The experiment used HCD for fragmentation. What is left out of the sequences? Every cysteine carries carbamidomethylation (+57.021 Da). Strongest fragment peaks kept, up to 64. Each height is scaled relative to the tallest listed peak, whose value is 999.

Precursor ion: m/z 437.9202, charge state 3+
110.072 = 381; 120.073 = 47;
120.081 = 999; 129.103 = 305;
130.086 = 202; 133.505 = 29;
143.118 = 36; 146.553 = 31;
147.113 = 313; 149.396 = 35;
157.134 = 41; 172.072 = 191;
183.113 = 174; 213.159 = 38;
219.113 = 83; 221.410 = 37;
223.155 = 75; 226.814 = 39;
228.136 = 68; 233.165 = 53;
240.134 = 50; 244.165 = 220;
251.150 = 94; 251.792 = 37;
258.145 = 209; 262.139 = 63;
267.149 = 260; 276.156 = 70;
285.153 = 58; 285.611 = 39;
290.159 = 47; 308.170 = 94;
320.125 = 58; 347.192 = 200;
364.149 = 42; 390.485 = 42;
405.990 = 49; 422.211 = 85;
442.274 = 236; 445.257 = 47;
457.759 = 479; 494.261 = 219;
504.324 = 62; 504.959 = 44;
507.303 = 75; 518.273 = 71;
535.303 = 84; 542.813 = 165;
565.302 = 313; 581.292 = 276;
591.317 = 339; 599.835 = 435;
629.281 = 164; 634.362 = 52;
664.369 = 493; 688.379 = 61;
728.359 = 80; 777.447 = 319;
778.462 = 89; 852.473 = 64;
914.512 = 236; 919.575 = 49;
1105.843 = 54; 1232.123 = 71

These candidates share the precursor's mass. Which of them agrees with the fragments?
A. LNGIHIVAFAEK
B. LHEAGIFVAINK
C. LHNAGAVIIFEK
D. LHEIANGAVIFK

A

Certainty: 99%
Ions assigned:
  147.113 y1
  276.156 y2
  347.192 y3
  494.261 y4
  565.302 y5
  664.369 y6
  777.447 y7
  914.512 y8
  457.759 y8(2+)
  542.813 y10(2+)
  599.835 y11(2+)
  228.136 b2
  285.153 b3
  535.303 b5
  129.103 y1-H2O
  130.086 y1-NH3
  258.145 y2-H2O
  591.317 y11-NH3(2+)
  267.149 b3-H2O
  518.273 b5-NH3
  507.303 a5
  172.072 int(NG)
  213.159 int(IV)
  219.113 int(AF)
  223.155 int(IH-CO)
  251.150 int(IH)
  110.072 immonium H
  120.081 immonium F